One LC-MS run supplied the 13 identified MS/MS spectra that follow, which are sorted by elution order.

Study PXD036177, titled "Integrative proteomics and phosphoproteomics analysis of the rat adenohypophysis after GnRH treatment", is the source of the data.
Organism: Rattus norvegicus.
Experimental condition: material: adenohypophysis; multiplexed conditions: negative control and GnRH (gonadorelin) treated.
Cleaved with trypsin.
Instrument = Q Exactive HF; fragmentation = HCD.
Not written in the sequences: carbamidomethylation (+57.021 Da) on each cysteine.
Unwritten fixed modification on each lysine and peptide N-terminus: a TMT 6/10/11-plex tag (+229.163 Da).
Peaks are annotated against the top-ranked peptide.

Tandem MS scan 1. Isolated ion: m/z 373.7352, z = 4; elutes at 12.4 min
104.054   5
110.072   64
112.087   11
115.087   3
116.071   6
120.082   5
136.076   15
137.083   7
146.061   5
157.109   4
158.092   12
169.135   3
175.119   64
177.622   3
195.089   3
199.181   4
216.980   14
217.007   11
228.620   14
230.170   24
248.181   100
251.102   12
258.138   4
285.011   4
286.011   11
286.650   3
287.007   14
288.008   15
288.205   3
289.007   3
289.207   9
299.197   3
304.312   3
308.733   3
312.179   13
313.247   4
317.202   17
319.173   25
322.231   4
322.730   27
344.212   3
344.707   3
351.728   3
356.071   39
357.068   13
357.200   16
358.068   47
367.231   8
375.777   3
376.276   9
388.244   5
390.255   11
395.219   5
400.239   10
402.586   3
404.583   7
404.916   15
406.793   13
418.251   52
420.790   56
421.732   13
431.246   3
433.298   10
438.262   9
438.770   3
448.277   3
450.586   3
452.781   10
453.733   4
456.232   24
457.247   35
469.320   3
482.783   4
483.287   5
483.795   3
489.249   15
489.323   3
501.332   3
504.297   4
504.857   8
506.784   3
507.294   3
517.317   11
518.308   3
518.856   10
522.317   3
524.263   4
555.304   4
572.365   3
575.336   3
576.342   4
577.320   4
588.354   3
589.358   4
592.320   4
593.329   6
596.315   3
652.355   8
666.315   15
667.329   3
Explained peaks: 175.119 (y1 +R), 319.173 (y3 +GS), 456.232 (y4 +H), 228.620 (y4^2), 555.304 (y5 +V), 652.355 (y6 +P), 402.586 (y9^3 +KPV), 322.730 (b2^2 +GK), 420.790 (b4^2 +PV), 469.320 (b5^2 +P), 518.856 (b6^2 +V), 157.109 (y1-18), 158.092 (y1-17), 110.072 (Imm-H), 112.087 (Imm-R-17), 230.170 (intact tag)
Best match: GKPVPVHGSR
Probability: 99%
Also possible: none close

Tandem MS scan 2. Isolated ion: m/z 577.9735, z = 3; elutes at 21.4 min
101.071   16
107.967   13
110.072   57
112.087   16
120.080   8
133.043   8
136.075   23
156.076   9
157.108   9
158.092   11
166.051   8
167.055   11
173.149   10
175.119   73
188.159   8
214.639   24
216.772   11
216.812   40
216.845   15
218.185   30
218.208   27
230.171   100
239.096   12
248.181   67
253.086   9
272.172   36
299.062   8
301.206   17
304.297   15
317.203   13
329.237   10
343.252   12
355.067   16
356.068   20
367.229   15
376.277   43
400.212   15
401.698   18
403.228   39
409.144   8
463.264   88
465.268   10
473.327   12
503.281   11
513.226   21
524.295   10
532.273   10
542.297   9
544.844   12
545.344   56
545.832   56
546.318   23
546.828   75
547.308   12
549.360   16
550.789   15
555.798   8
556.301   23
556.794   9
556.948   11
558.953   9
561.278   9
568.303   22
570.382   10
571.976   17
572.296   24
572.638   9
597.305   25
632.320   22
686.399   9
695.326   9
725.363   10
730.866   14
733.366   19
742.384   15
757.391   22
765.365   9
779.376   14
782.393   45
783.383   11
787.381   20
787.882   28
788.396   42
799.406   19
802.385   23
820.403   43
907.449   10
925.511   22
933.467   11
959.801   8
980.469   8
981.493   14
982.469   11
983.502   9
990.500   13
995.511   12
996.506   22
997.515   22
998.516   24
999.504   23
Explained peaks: 175.119 (y1 +R), 272.172 (y2 +P), 214.639 (y3^2 +R), 742.384 (y6 +QGE), 799.406 (y7 +G), 400.212 (y7^2), 550.789 (y10^2 +TSI), 695.326 (y12^2 +CE), 343.252 (b1 +L), 503.281 (b2 +C), 632.320 (b3 +E), 733.366 (b4 +T), 820.403 (b5 +S), 933.467 (b6 +I), 990.500 (b7 +G), 730.866 (b11^2), 157.108 (y1-18), 158.092 (y1-17), 597.305 (y5-17), 725.363 (y6-17), 782.393 (y7-17), 802.385 (b5-18), 571.976 (precursor-18^3), 572.296 (precursor-17^3), 101.071 (Imm-Q), 112.087 (Imm-R-17), 133.043 (Imm-C(cam)), 230.171 (intact tag)
Best match: LCETSIGQGERPR
Probability: 99%
Also possible: none close

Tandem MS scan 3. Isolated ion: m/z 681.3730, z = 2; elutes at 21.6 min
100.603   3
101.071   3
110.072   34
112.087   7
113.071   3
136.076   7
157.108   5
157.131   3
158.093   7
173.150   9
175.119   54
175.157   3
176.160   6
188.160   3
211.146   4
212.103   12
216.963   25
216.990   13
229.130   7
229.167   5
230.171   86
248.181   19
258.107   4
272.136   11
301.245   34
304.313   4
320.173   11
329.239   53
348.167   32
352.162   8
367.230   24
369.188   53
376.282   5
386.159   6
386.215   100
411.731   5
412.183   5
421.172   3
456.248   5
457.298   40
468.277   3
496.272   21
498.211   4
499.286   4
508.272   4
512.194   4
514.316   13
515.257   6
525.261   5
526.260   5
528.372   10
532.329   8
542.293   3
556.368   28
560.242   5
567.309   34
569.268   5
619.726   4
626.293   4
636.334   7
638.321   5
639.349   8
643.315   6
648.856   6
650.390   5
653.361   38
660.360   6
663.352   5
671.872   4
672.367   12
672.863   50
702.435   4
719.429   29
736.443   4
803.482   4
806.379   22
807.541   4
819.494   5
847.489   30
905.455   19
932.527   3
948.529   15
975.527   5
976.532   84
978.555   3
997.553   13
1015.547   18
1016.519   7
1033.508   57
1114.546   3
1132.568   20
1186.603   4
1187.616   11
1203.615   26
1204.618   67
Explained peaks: 175.119 (y1 +R), 386.215 (y3 +PN), 515.257 (y4 +E), 643.315 (y5 +Q), 806.379 (y6 +Y), 905.455 (y7 +V), 1033.508 (y8 +Q), 329.239 (b1 +V), 457.298 (b2 +Q), 556.368 (b3 +V), 719.429 (b4 +Y), 847.489 (b5 +Q), 976.532 (b6 +E), 157.108 (y1-18), 158.093 (y1-17), 272.136 (y2-17), 369.188 (y3-17), 626.293 (y5-17), 301.245 (a1), 528.372 (a3), 819.494 (a5), 672.367 (precursor-18^2), 672.863 (precursor-17^2), 212.103 (internal PN), 258.107 (internal QE), 421.172 (internal YQE), 101.071 (Imm-Q), 112.087 (Imm-R-17), 136.076 (Imm-Y), 230.171 (intact tag)
Best match: VQVYQEPNR
Probability: 99%
Also possible: none close

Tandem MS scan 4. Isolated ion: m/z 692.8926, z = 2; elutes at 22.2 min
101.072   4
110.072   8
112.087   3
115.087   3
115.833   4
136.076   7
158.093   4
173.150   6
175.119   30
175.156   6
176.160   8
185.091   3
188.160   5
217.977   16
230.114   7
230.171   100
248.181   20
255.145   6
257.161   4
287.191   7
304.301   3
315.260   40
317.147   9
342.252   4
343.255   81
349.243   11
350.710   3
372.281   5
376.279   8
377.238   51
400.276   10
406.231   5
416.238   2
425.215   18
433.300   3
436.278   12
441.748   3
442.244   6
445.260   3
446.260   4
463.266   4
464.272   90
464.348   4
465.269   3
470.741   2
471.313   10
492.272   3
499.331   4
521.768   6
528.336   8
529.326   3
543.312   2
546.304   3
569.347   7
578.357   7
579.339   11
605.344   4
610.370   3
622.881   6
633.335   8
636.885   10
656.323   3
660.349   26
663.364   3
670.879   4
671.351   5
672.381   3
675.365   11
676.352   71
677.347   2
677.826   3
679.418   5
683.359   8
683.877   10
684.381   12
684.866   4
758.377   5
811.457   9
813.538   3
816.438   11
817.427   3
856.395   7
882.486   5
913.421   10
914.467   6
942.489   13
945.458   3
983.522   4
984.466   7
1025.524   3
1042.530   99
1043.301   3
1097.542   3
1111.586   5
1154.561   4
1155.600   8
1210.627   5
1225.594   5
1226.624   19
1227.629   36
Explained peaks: 175.119 (y1 +R), 816.438 (y7), 945.458 (y8 +E), 1042.530 (y9 +P), 521.768 (y9^2), 343.255 (b1 +L), 569.347 (b3 +PE), 811.457 (b5 +NQ), 882.486 (b6 +A), 983.522 (b7 +T), 1111.586 (b8 +Q), 158.093 (y1-17), 257.161 (y2-17), 315.260 (a1), 683.877 (precursor-18^2), 684.381 (precursor-17^2), 101.072 (Imm-Q), 112.087 (Imm-R-17), 230.171 (intact tag)
Best match: LPENQATQVR
Probability: 99%
Also possible: none close

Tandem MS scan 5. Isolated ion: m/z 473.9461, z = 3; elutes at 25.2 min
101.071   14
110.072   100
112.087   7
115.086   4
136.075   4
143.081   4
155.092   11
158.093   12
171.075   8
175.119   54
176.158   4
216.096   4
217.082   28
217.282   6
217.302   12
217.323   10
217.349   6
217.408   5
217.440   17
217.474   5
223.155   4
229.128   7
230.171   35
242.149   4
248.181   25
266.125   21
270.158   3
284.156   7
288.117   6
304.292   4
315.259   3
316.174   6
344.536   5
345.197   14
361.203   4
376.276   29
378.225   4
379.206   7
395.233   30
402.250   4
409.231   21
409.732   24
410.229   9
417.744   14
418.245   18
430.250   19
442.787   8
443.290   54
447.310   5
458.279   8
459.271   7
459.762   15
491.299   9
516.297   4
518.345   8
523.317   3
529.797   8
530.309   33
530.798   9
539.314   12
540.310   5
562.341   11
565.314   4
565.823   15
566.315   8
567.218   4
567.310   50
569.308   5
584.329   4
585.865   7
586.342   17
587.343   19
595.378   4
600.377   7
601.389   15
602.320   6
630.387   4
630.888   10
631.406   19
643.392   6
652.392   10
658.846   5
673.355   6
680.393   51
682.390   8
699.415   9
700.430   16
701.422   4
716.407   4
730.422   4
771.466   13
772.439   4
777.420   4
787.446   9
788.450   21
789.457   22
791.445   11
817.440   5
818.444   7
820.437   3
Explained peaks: 376.276 (y1 +K), 491.299 (y2 +D), 562.341 (y3 +A), 777.420 (y5 +SQ), 443.290 (b2 +VN), 530.309 (b3 +S), 643.392 (b4 +L), 730.422 (b5 +S), 673.355 (y4-17), 101.071 (Imm-Q), 230.171 (intact tag)
Best match: VNSLSQADK
Probability: 90%
Also possible: none close

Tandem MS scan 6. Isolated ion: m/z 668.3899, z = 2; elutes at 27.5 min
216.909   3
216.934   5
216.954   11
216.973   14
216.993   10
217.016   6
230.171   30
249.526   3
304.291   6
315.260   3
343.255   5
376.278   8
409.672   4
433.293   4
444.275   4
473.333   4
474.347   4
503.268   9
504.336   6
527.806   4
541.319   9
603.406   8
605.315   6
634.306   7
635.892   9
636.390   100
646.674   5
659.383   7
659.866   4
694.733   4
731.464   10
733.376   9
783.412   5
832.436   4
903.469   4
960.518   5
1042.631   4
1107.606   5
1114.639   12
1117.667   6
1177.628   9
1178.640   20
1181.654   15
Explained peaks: 376.278 (y1 +K), 433.293 (y2 +G), 504.336 (y3 +A), 603.406 (y4 +V), 503.268 (b3 +GSE), 634.306 (b4 +M), 733.376 (b5 +V), 832.436 (b6 +V), 903.469 (b7 +A), 960.518 (b8 +G), 659.383 (precursor-18^2), 659.866 (precursor-17^2), 230.171 (intact tag)
Best match: GSEMVVAGK
Probability: 99%
Also possible: none close

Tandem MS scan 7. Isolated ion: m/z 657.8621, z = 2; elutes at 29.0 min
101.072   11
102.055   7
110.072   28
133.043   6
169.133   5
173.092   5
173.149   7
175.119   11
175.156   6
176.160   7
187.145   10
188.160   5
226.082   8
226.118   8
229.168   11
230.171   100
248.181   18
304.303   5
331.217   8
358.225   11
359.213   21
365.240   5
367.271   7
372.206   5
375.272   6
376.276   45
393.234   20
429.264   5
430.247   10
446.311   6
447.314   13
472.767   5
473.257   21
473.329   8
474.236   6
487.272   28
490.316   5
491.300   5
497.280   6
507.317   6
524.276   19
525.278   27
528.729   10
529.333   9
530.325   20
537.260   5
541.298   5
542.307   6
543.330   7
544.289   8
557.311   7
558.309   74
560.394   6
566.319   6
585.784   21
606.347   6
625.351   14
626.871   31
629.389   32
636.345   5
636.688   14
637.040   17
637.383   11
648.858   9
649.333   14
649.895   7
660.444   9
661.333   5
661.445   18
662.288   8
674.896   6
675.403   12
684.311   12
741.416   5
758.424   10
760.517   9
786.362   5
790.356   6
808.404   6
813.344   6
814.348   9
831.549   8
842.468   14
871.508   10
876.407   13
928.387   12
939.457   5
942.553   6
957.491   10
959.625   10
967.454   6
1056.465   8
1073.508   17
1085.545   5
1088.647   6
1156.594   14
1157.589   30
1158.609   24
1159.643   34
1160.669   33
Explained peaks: 376.276 (y1 +K), 507.317 (y2 +M), 741.416 (y4 +SF), 842.468 (y5 +T), 957.491 (y6 +D), 358.225 (b1 +Q), 473.257 (b2 +D), 661.333 (b4 +TS), 808.404 (b5 +F), 939.457 (b6 +M), 648.858 (precursor-18^2), 101.072 (Imm-Q), 230.171 (intact tag)
Best match: QDTSFMK
Probability: 90%
Also possible: none close

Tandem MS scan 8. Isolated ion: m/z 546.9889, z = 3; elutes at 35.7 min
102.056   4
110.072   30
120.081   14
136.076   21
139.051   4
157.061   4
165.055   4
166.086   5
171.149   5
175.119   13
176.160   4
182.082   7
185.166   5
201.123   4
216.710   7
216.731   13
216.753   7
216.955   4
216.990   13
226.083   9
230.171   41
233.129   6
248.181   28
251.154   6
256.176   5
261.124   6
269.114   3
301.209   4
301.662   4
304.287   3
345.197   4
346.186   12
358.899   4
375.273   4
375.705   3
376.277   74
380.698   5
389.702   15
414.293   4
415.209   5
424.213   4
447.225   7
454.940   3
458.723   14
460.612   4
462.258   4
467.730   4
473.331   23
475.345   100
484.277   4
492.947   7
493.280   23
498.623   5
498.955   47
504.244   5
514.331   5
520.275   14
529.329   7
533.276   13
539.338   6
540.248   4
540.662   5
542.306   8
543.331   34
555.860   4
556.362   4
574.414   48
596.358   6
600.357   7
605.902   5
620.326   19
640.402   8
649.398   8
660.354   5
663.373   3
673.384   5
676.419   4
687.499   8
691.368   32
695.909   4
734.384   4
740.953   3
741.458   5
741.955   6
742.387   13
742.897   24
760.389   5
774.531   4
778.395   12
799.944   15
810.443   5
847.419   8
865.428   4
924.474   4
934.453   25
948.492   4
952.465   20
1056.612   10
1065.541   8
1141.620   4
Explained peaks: 376.277 (y1 +K), 475.345 (y2 +V), 574.414 (y3 +V), 687.499 (y4 +L), 774.531 (y5 +S), 462.258 (b2 +TM), 620.326 (b4 +TG), 691.368 (b5 +A), 778.395 (b6 +S), 865.428 (b7 +S), 952.465 (b8 +S), 1065.541 (b9 +L), 760.389 (b6-18), 847.419 (b7-18), 934.453 (b8-18), 663.373 (a5), 924.474 (a8), 230.171 (intact tag)
Best match: TMTGASSSLVVK
Probability: 99%
Also possible: none close

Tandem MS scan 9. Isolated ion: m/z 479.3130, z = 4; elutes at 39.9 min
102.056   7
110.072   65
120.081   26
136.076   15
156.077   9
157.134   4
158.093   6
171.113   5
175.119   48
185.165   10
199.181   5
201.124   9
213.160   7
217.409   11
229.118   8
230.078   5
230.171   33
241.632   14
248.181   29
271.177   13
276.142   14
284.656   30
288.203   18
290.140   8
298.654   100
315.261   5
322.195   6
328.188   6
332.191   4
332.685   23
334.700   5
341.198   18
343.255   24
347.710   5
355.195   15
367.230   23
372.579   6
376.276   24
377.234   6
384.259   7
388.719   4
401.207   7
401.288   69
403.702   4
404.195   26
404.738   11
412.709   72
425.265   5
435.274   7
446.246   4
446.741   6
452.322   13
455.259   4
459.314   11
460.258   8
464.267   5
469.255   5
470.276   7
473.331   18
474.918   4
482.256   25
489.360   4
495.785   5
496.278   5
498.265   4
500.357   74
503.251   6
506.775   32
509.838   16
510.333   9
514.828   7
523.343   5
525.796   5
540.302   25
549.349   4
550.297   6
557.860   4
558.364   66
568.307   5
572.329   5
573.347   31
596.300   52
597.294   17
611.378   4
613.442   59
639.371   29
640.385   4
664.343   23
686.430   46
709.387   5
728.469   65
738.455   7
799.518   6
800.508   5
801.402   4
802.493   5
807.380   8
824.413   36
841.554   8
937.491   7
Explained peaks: 376.276 (y1 +K), 473.331 (y2 +P), 459.314 (y4^2 +SK), 509.838 (y5^2 +T), 558.364 (y6^2 +P), 372.579 (y6^3), 460.258 (b2 +ET), 573.347 (b3 +L), 686.430 (b4 +L), 799.518 (b5 +I), 102.056 (Imm-E), 230.171 (intact tag)
Best match: ETLLIPTSKPK
Probability: 90%
Also possible: none close

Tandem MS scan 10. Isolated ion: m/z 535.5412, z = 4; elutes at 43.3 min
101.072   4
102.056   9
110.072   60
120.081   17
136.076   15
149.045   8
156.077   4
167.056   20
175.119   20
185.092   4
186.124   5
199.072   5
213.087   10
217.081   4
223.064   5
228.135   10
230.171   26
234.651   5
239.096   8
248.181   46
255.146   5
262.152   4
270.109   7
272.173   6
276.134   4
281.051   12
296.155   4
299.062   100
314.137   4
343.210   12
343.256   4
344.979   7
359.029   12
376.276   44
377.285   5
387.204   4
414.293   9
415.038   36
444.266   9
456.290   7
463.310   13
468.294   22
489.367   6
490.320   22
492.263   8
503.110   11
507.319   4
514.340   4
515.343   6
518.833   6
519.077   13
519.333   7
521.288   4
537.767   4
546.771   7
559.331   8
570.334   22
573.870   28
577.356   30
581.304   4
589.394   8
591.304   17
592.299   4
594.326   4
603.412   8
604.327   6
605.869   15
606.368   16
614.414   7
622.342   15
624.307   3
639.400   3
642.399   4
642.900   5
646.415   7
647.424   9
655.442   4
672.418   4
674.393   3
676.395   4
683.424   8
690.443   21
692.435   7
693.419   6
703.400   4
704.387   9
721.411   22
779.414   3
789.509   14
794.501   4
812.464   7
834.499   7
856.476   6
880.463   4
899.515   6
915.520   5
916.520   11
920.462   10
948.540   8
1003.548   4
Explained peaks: 376.276 (y1 +K), 463.310 (y2 +S), 577.356 (y3 +N), 779.414 (y5 +SD), 880.463 (y6 +T), 546.771 (y8^2 +PD), 521.288 (b3 +FSG), 622.342 (b4 +T), 721.411 (b5 +V), 834.499 (b6 +L), 948.540 (b7 +N), 537.767 (y8-18^2), 604.327 (b4-18), 703.400 (b5-18), 693.419 (a5), 120.081 (Imm-F), 230.171 (intact tag)
Best match: FSGTVLNVPDTSDNSK
Probability: 99%
Also possible: none close

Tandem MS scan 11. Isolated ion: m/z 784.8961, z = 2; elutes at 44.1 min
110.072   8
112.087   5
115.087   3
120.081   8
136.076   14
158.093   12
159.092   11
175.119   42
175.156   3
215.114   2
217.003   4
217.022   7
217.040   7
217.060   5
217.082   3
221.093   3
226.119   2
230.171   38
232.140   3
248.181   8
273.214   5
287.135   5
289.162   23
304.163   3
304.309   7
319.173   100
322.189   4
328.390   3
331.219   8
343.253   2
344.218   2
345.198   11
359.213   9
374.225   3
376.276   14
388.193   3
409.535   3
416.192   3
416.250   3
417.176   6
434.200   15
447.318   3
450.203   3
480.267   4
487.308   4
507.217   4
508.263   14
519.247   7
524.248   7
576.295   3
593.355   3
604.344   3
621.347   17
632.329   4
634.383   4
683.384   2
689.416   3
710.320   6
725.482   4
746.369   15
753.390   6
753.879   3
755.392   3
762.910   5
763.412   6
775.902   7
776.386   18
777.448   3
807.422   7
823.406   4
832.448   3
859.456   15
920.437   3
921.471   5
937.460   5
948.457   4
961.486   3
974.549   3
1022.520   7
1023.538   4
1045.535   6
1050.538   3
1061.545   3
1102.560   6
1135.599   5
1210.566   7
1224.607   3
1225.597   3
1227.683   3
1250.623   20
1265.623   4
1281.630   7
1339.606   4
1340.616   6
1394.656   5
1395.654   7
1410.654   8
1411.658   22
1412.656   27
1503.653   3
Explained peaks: 175.119 (y1 +R), 304.163 (y2 +E), 524.248 (y4 +GY), 710.320 (y5 +W), 823.406 (y6 +L), 937.460 (y7 +N), 1050.538 (y8 +L), 1210.566 (y9 +C), 359.213 (b1 +E), 519.247 (b2 +C), 632.329 (b3 +L), 746.369 (b4 +N), 859.456 (b5 +L), 1045.535 (b6 +W), 1102.560 (b7 +G), 1265.623 (b8 +Y), 1394.656 (b9 +E), 158.093 (y1-17), 287.135 (y2-17), 450.203 (y3-17), 507.217 (y4-17), 920.437 (y7-17), 331.219 (a1), 604.344 (a3), 776.386 (precursor-17^2), 112.087 (Imm-R-17), 136.076 (Imm-Y), 159.092 (Imm-W), 230.171 (intact tag), 1395.654 (b9 M+1)
Best match: ECLNLWGYER
Probability: 99%
Also possible: none close

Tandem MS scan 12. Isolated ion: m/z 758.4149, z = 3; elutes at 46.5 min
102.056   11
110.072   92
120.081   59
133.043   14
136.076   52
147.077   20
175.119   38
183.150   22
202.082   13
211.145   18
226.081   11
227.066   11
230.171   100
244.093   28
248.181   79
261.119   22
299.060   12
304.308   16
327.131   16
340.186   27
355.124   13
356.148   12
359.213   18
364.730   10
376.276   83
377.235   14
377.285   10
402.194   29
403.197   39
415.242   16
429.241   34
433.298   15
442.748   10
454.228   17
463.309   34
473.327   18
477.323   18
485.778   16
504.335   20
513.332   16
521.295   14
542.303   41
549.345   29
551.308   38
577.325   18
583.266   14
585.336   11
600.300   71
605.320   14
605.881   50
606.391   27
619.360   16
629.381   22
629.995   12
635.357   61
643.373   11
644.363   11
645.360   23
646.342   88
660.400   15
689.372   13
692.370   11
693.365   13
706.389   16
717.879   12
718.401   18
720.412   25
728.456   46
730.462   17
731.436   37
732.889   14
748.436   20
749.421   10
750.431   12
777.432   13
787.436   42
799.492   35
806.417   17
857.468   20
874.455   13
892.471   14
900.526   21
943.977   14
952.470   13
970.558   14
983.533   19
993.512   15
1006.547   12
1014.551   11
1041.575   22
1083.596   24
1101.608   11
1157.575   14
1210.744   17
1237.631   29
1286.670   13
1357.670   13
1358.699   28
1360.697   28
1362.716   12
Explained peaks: 147.077 (y1 +Q), 261.119 (y2 +N), 600.300 (y5 +PLE), 629.381 (b4), 728.456 (b5 +V), 799.492 (b6 +A), 900.526 (b7 +T), 1101.608 (b9 +NS), 244.093 (y2-17), 583.266 (y5-17), 1083.596 (b9-18), 102.056 (Imm-E), 230.171 (intact tag)
Best match: IQASVATNSIASTTVPLENQ
Probability: 90%
Also possible: none close

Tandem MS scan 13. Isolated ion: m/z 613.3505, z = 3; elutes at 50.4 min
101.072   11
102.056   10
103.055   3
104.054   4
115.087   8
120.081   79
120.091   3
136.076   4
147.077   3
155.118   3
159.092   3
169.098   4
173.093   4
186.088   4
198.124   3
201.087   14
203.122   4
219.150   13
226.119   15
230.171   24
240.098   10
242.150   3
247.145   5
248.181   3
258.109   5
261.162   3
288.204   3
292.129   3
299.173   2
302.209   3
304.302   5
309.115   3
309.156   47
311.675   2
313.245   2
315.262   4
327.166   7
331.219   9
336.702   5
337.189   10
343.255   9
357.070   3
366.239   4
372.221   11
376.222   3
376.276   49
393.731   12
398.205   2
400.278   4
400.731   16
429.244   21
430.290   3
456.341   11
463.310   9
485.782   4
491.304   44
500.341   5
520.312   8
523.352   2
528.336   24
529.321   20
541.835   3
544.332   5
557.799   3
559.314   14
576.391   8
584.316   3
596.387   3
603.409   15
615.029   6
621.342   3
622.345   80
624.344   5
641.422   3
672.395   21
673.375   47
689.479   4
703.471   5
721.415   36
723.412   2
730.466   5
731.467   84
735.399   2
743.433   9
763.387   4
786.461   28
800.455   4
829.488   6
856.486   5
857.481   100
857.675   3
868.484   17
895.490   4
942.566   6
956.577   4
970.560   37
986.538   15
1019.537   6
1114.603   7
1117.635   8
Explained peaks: 376.276 (y1 +K), 491.304 (y2 +D), 622.345 (y3 +M), 311.675 (y3^2), 721.415 (y4 +V), 868.484 (y5 +F), 331.219 (b1 +T), 559.314 (b3 +PM), 672.395 (b4 +I), 743.433 (b5 +A), 800.455 (b6 +G), 857.481 (b7 +G), 970.560 (b8 +L), 1117.635 (b9 +F), 400.278 (a2), 942.566 (a8), 186.088 (internal AGG), 219.150 (internal FV-28), 242.150 (internal IAG), 247.145 (internal FV), 261.162 (internal LF), 299.173 (internal IAGG), 104.054 (Imm-M), 120.081 (Imm-F), 230.171 (intact tag)
Best match: TPMIAGGLFVMDK
Probability: 99%
Also possible: none close